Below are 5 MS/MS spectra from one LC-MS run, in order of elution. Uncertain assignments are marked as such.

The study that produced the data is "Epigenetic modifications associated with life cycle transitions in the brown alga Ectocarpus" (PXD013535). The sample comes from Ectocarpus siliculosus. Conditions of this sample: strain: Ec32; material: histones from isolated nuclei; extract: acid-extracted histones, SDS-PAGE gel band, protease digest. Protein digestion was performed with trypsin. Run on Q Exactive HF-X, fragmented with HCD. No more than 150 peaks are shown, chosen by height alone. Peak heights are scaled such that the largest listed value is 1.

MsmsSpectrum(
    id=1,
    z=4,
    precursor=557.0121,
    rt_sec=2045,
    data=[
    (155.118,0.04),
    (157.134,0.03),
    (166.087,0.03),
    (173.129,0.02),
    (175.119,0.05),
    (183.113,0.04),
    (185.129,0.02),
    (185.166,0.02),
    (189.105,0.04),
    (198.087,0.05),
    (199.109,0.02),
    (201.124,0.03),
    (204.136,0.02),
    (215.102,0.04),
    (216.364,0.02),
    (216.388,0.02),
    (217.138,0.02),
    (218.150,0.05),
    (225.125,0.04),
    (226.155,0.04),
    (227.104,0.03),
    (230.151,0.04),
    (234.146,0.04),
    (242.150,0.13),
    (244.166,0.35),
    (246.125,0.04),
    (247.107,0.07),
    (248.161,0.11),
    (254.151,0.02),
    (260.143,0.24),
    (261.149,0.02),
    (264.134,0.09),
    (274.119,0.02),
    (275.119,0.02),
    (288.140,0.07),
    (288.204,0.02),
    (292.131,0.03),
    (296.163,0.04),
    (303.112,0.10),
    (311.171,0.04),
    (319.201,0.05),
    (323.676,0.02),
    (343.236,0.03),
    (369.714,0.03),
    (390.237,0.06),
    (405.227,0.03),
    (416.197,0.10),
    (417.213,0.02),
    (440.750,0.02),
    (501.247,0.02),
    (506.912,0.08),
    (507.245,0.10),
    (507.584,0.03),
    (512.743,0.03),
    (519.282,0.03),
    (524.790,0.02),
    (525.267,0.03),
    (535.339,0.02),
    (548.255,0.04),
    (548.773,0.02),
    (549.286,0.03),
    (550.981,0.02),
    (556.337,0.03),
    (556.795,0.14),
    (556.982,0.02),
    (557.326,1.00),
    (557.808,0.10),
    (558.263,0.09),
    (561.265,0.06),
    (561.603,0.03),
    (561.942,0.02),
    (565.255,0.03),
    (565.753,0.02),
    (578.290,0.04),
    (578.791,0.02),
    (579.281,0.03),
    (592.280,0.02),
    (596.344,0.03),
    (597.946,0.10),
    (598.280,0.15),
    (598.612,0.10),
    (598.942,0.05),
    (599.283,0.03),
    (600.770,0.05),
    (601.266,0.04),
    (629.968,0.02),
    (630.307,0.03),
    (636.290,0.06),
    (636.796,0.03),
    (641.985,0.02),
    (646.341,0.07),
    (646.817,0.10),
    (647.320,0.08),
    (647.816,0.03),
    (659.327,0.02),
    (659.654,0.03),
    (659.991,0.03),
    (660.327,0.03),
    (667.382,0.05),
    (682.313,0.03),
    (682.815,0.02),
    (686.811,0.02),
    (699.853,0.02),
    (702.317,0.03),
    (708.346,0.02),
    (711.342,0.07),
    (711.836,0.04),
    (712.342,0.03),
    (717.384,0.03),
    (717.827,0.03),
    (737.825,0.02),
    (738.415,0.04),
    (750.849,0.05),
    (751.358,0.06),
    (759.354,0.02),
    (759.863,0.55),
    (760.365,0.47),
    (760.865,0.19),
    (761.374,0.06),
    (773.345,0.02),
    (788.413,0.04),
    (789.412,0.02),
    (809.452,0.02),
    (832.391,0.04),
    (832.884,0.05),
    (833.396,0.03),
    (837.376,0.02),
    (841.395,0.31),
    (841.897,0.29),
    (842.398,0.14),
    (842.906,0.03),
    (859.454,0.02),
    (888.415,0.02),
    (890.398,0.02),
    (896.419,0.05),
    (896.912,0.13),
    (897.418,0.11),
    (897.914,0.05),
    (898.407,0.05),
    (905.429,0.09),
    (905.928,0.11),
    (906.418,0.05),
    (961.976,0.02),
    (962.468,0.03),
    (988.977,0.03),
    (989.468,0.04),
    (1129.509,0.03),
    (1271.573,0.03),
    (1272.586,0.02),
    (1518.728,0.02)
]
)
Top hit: GAC[+71.0371]LQYPEHTRESYEAATK (confidence 0.70)
Peaks accounted for: 199.109 = int(PE-28), 227.104 = int(PE), 230.151 = y2-18, 242.150 = int(LQ), 248.161 = y2, 260.143 = y5^2, 264.134 = int(QY-28), 275.119 = a3, 288.140 = int(C[+71.0371]L), 292.131 = int(QY), 303.112 = b3, 319.201 = y3, 390.237 = y4, 416.197 = b4, 506.912 = y13^3, 507.245 = y13^3 M+1, 507.584 = y13^3 M+2, 519.282 = y5, 561.265 = y14^3, 561.603 = y14^3 M+1, 561.942 = y14^3 M+2, 578.290 = y10^2, 578.791 = y10^2 M+1, 636.290 = b16^3, 646.817 = y11^2, 647.320 = y11^2 M+1, 647.816 = y11^2 M+2, 711.342 = y12^2, 750.849 = y13-18^2, 751.358 = y7-18, 759.863 = y13^2, 760.365 = y13^2 M+1, 760.865 = y13^2 M+2, 832.391 = y14-18^2, 841.395 = y14^2, 841.897 = y14^2 M+1, 842.398 = y14^2 M+2, 842.906 = y14^2 M+3, 896.419 = y15-18^2, 896.912 = y15-17^2, 897.418 = y15-17^2 M+1, 897.914 = y15-17^2 M+2, 898.407 = y15-17^2 M+3, 905.429 = y15^2, 905.928 = y15^2 M+1, 961.976 = y16^2, 1518.728 = y13

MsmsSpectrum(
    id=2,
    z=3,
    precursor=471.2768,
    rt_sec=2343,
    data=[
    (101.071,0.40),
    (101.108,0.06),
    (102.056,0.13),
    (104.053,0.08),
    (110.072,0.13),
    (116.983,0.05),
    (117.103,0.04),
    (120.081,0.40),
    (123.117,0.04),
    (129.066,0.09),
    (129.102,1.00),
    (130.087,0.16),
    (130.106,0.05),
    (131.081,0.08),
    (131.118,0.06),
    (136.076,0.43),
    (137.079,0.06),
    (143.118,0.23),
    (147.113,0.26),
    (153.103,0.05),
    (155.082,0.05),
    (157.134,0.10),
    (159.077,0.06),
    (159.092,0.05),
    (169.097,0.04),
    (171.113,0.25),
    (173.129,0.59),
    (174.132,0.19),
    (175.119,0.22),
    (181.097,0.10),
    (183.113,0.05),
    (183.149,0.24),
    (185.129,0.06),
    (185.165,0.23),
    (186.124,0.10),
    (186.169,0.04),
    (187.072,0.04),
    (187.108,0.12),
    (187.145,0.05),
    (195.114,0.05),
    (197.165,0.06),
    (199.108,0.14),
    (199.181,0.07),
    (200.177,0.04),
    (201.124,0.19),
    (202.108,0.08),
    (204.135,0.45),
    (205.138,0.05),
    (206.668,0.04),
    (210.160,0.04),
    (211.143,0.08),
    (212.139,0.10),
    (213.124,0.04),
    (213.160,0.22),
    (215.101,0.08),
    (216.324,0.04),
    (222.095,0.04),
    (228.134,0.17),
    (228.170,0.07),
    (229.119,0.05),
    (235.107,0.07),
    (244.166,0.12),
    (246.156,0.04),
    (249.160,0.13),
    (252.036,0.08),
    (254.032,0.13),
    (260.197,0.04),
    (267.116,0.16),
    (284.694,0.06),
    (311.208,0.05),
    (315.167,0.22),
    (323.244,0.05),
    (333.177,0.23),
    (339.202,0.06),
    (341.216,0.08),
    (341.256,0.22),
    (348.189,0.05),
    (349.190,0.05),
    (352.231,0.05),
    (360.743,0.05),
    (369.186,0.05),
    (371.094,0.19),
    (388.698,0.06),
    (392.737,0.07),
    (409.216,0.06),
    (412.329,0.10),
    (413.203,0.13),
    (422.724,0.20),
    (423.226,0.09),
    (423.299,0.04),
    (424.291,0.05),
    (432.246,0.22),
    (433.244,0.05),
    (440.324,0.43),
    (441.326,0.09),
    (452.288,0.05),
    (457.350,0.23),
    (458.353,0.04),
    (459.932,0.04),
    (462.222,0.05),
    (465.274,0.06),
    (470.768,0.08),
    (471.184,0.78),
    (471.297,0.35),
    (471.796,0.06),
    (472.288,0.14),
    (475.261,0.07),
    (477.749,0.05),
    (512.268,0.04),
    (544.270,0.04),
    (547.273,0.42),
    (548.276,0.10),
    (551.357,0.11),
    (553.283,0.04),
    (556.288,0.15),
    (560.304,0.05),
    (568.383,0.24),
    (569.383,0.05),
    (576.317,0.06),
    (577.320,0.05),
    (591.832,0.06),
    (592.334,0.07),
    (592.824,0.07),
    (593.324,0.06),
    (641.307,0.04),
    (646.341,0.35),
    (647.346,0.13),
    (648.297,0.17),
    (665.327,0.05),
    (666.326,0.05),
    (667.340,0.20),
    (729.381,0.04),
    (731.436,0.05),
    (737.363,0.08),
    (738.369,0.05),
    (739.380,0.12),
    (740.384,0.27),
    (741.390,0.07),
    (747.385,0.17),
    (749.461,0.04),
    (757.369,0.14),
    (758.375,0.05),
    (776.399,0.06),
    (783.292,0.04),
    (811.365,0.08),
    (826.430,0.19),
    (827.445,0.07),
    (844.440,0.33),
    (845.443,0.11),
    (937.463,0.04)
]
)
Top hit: KVIVQPTVDVQ[+0.9840]GK (confidence 0.99)
Calculated mass: 1410.8082 Da | Mass error: +0.2 ppm
Peaks accounted for: 101.071 = Q immonium, 101.108 = a1, 129.102 = y1-18, 130.087 = y1-17, 130.106 = y1-18 M+1, 147.113 = y1, 186.124 = y2-18, 187.108 = y2-17, 200.177 = a2, 204.135 = y2, 205.138 = y2 M+1, 210.160 = b2-18, 211.143 = b2-17, 228.170 = b2, 284.694 = b5^2, 315.167 = y3-18, 323.244 = b3-18, 333.177 = y3, 341.216 = int(IVQ), 341.256 = b3, 412.329 = a4, 413.203 = int(PTVD), 422.724 = y8^2, 423.226 = y8^2 M+1, 423.299 = b4-17, 432.246 = y4, 440.324 = b4, 441.326 = b4 M+1, 465.274 = precursor-18^3, 477.749 = y9-18^2, 512.268 = int(PTVDV), 547.273 = y5, 548.276 = y5 M+1, 551.357 = b5-17, 568.383 = b5, 569.383 = b5 M+1, 592.824 = y11^2, 593.324 = y11^2 M+1, 646.341 = y6, 647.346 = y6 M+1, 729.381 = y7-18, 747.385 = y7, 749.461 = b7-17, 826.430 = y8-18, 844.440 = y8, 845.443 = y8 M+1

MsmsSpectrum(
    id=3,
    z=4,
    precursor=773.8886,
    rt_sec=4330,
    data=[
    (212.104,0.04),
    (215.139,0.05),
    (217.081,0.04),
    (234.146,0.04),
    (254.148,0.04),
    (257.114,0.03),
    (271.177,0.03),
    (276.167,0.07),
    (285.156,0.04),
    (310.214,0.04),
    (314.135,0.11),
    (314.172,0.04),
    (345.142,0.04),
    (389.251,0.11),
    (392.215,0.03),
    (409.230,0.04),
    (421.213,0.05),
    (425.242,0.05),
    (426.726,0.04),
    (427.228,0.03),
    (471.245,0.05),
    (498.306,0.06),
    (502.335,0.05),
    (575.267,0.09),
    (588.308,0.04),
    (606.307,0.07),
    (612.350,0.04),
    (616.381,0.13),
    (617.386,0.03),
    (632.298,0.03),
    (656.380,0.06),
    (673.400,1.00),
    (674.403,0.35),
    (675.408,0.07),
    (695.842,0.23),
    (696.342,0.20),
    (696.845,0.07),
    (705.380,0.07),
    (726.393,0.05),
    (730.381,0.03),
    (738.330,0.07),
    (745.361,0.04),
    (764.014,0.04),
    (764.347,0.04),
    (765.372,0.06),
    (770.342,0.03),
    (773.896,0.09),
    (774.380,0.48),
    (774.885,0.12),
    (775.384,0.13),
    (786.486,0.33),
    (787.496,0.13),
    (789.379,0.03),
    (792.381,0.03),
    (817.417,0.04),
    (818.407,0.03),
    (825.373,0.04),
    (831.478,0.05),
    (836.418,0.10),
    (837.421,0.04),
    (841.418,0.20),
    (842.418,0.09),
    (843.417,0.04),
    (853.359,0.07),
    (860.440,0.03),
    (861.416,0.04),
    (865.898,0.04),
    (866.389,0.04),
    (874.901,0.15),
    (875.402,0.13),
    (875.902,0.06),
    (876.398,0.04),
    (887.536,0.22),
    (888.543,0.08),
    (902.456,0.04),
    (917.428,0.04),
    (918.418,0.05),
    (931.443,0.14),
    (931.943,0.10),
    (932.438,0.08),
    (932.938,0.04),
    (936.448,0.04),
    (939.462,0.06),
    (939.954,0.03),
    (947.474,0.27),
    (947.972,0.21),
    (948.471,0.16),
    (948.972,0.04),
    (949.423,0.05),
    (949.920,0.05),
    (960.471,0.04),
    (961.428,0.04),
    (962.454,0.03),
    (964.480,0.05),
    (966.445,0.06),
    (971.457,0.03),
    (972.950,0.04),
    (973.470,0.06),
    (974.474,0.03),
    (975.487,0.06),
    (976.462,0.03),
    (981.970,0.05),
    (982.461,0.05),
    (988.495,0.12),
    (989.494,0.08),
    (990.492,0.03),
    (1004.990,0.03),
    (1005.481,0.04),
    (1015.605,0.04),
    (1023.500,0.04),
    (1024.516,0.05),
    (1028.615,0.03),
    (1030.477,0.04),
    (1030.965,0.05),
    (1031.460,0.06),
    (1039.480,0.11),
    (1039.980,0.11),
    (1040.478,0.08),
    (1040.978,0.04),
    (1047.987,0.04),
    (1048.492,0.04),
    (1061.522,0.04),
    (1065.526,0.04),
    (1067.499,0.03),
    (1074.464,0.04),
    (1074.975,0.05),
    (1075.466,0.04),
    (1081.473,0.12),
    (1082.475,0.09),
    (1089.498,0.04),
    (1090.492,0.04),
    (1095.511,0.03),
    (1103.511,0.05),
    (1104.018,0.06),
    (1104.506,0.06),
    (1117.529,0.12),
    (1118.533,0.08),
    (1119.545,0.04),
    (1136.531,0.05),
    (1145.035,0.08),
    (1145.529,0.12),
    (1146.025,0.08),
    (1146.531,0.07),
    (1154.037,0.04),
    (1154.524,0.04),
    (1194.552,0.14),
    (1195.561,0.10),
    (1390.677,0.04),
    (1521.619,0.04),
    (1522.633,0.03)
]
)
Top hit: KAAGGLNNDFEC[+71.0371]DDKVLTDQTIGNLLTR (confidence 0.70)
Peaks accounted for: 215.139 = int(LT), 217.081 = int(TD), 254.148 = b3-17, 271.177 = b3, 276.167 = y2, 285.156 = int(GLN), 345.142 = int(TDQ), 389.251 = y3, 421.213 = b9^2, 498.306 = b6, 502.335 = y4, 612.350 = b7, 616.381 = y5, 617.386 = y5 M+1, 656.380 = y6-17, 673.400 = y6, 674.403 = y6 M+1, 675.408 = y6 M+2, 726.393 = b8, 773.896 = precursor^4, 786.486 = y7, 787.496 = y7 M+1, 825.373 = b15^2, 841.418 = b9, 842.418 = b9 M+1, 843.417 = b9 M+2, 865.898 = b16-18^2, 866.389 = b16-17^2, 874.901 = b16^2, 875.402 = b16^2 M+1, 875.902 = b16^2 M+2, 876.398 = b16^2 M+3, 887.536 = y8, 888.543 = y8 M+1, 931.443 = b17^2, 931.943 = b17^2 M+1, 932.438 = b17^2 M+2, 932.938 = b17^2 M+3, 971.457 = b10-17, 981.970 = b18^2, 988.495 = b10, 989.494 = b10 M+1, 990.492 = b10 M+2, 1030.477 = b19-18^2, 1030.965 = b19-17^2, 1031.460 = b19-17^2 M+1, 1039.480 = b19^2, 1039.980 = b19^2 M+1, 1040.478 = b19^2 M+2, 1040.978 = b19^2 M+3, 1103.511 = b20^2, 1104.018 = b20^2 M+1, 1117.529 = b11, 1118.533 = b11 M+1, 1119.545 = b11 M+2, 1145.035 = b21-18^2, 1145.529 = b21-18^2 M+1, 1146.025 = b21-18^2 M+2, 1146.531 = b21-18^2 M+3, 1154.037 = b21^2, 1521.619 = b14, 1522.633 = b14 M+1

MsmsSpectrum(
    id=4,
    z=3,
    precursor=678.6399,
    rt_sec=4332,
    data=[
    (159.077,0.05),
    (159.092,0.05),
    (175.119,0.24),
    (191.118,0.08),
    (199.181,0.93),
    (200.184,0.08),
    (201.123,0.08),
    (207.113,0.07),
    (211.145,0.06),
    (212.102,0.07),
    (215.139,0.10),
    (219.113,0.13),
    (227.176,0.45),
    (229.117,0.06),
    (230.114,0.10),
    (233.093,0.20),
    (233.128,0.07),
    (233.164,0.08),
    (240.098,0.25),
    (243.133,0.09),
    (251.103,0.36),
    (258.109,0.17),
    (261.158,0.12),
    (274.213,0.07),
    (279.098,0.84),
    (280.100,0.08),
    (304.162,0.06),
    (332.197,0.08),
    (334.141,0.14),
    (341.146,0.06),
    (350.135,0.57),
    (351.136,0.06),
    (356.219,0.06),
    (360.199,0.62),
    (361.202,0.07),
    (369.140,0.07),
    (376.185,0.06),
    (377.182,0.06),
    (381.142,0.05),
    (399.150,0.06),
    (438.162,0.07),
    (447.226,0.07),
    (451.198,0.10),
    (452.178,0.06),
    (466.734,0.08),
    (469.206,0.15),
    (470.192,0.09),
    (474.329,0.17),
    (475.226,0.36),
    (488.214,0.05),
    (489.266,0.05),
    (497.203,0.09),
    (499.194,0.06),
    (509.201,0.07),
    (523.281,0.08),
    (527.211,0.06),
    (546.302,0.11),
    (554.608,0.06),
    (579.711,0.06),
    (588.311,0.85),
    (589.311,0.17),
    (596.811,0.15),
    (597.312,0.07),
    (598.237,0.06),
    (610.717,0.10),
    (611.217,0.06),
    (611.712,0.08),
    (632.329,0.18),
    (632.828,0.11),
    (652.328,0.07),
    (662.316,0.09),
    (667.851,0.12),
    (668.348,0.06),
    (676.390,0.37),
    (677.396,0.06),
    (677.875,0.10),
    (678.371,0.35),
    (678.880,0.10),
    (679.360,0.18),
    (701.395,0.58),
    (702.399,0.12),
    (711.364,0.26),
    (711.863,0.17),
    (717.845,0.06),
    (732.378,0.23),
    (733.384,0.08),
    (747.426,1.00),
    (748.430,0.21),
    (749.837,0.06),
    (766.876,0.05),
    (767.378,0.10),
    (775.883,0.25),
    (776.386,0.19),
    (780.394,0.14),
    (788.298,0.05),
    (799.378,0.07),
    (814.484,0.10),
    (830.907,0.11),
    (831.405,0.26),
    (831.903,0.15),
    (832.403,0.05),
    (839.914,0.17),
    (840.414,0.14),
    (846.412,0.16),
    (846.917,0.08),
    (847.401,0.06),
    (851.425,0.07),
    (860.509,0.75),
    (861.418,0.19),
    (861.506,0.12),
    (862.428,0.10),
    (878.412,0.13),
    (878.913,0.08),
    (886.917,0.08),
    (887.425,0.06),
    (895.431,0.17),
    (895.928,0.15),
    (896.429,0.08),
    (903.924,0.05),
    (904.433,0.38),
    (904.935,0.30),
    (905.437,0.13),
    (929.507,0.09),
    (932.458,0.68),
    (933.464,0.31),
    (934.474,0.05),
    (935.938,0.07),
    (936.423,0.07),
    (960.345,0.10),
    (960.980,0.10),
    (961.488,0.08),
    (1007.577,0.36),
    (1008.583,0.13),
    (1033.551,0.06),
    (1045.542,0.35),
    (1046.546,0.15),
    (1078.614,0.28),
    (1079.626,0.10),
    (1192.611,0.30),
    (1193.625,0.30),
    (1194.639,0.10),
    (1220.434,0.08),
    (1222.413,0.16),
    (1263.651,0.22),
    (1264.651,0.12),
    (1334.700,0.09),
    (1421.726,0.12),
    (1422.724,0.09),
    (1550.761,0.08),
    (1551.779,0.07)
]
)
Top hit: YDGTVEVDGM[+15.9949]DLILDGQR and a sodium ion in place of a proton (+21.982 Da), position not fixed by the fragments (confidence 0.90)
Peaks accounted for: 175.119 = y1, 251.103 = a2, 279.098 = b2, 280.100 = b2 M+1, 360.199 = y3, 361.202 = y3 M+1, 475.226 = y4, 588.311 = y5, 589.311 = y5 M+1, 701.395 = y6, 702.399 = y6 M+1, 767.378 = y14-64^2, 799.378 = y14^2, 814.484 = y7, 846.412 = y16-64^2, 846.917 = y16-64^2 M+1, 878.412 = y16^2, 878.913 = y16^2 M+1, 929.507 = y8, 1220.434 = b11

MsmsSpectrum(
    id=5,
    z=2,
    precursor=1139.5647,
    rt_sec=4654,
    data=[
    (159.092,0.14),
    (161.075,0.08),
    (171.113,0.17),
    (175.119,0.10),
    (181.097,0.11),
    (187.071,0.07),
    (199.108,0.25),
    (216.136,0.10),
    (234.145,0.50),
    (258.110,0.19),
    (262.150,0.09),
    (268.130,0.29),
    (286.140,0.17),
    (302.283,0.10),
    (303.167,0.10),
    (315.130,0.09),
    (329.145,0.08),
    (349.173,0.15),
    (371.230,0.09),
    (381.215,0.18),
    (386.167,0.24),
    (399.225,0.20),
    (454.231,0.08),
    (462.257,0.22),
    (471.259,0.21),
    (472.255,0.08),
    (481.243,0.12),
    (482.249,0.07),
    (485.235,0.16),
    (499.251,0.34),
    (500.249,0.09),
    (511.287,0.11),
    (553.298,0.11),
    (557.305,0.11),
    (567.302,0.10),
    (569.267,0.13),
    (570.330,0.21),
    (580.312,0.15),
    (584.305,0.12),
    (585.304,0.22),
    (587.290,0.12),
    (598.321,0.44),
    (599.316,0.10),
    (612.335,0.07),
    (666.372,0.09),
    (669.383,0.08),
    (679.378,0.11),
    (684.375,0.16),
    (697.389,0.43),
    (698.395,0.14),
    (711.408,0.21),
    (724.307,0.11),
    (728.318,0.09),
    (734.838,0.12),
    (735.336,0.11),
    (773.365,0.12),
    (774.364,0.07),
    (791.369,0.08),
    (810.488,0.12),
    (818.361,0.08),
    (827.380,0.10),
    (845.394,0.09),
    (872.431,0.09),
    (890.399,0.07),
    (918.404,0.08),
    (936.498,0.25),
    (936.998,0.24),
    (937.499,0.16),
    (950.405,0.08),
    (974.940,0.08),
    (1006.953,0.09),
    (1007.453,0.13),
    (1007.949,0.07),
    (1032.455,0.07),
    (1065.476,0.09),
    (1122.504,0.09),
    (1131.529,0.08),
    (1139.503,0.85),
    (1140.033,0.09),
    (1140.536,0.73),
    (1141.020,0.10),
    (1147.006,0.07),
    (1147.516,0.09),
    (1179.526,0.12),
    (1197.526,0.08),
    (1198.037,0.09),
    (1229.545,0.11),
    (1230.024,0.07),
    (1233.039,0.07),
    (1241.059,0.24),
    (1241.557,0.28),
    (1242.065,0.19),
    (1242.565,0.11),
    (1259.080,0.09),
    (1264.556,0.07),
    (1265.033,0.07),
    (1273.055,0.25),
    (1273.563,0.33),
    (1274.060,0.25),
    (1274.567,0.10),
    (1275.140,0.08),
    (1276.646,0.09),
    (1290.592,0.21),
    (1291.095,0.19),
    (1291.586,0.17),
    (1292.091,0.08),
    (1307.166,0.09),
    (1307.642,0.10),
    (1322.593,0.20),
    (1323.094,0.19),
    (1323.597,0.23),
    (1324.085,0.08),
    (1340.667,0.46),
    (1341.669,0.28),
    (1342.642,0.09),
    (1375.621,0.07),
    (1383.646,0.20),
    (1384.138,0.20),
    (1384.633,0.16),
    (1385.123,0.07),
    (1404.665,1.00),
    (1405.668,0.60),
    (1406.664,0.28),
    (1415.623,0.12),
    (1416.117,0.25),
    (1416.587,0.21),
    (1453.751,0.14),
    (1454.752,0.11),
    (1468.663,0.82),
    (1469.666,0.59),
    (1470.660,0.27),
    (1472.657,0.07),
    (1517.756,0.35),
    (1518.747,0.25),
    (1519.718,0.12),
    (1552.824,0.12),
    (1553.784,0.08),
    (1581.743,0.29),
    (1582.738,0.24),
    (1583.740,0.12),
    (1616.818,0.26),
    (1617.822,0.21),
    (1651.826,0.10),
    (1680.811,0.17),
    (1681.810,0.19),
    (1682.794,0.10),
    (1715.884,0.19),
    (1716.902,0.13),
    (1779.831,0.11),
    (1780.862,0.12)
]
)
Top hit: GAGEAIVVLPNLM[+15.9949]EM[+31.9898]QMALSR (confidence 0.20) or GAGEAIVVLPNLM[+15.9949]EMQM[+31.9898]ALSR (confidence 0.10) or GAGEAIVVLPNLMEM[+31.9898]QM[+15.9949]ALSR (confidence 0.05)
Positional isomers that this scan does not fully resolve.
Peaks accounted for (top candidate): 175.119 = y1, 258.110 = int(AGE), 262.150 = y2, 315.130 = b4, 329.145 = int(AGEA), 386.167 = b5, 471.259 = a6, 481.243 = b6-18, 482.249 = b6-18 M+1, 499.251 = b6, 580.312 = b7-18, 598.321 = b7, 679.378 = b8-18, 697.389 = b8, 698.395 = b8 M+1, 734.838 = y12^2, 735.336 = y12^2 M+1, 791.369 = y13^2, 1404.665 = y12-64, 1405.668 = y12-64 M+1, 1406.664 = y12-64 M+2, 1468.663 = y12, 1469.666 = y12 M+1, 1470.660 = y12 M+2, 1581.743 = y13, 1582.738 = y13 M+1, 1583.740 = y13 M+2, 1616.818 = y14-64, 1617.822 = y14-64 M+1, 1680.811 = y14, 1681.810 = y14 M+1, 1715.884 = y15-64, 1716.902 = y15-64 M+1